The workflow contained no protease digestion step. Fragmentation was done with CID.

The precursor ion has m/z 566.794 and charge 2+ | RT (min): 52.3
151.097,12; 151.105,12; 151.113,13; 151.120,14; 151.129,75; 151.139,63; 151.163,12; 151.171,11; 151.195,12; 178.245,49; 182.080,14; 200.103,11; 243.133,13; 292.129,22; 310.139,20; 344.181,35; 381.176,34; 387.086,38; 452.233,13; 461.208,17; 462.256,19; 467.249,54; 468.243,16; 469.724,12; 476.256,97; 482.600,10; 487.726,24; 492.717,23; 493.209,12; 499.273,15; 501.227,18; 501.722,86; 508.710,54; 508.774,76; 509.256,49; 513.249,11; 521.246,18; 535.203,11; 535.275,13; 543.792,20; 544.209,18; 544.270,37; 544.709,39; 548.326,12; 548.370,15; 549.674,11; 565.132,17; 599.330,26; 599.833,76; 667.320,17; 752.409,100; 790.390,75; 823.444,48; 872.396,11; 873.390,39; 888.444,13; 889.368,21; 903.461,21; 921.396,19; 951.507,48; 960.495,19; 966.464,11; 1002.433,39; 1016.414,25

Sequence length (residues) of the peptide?
A total of 9 residues.

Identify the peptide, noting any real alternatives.
TAFRYLAQY
Certainty: very strong, 99%
Alternative assignments: n/a

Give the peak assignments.
y1 +Y (182.080), y2 +Q (310.139), y3 +A (381.176), y7 (960.495), b4 (476.256), b6 +YL (752.409), b7 +A (823.444), b8 +Q (951.507), y2-H2O (292.129), b8-H2O++ (467.249)